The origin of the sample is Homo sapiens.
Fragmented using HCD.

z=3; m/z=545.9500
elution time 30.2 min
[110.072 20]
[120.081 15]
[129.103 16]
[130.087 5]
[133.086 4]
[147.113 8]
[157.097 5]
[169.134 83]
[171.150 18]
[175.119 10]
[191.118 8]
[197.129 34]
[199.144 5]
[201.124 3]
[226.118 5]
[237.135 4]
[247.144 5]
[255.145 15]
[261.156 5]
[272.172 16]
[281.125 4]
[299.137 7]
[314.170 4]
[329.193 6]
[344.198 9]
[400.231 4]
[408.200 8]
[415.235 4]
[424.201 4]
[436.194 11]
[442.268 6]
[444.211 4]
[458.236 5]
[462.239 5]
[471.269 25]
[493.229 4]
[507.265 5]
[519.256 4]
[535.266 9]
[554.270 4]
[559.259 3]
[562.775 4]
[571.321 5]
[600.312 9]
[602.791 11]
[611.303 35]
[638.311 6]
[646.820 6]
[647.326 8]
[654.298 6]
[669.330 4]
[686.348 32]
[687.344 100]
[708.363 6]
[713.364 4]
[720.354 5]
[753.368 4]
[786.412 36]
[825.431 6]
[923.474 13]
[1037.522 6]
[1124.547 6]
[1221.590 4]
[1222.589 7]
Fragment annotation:
175.12	y(1) +R
272.17	y(2) +P
400.23	y(3) +Q
471.27	y(4) +A
600.31	y(5) +E
687.34	y(6) +S
786.41	y(7) +V
923.47	y(8) +H
462.24	y(8) 2+
1037.52	y(9) +N
519.26	y(9) 2+
1124.55	y(10) +S
562.78	y(10) 2+
1221.59	y(11) +P
611.30	y(11) 2+
646.82	y(12) 2+ +A
720.35	y(13) 2+ +F
197.13	b(2) +PV
344.20	b(3) +F
415.24	b(4) +A
713.36	b(7) +PSN
255.15	y(2)-NH3
669.33	y(6)-H2O
554.27	y(10)-NH3 2+
602.79	y(11)-NH3 2+
638.31	y(12)-NH3 2+
169.13	a(2)
226.12	internal-QP
237.14	internal-HV
247.14	internal-VF
281.13	internal-PSN-H2O
299.14	internal-PSN
436.19	internal-PSNH
535.27	internal-PSNHV
110.07	imm. H
120.08	imm. F
647.33	y(12) 2+ 13C
Interpretation: PVFAPSNHVSEAQPR, probability 90%
Modified residues: none; Chemical formula: C72H110N22O22; Mass error: +7.1 ppm; Bonds covered: 13 of 14; Source protein: Pleckstrin homology domain-containing family O member 2 (PLEKHO2, Q8TD55); Residues: 183-197; Residues whose order the peaks leave open: P1-V2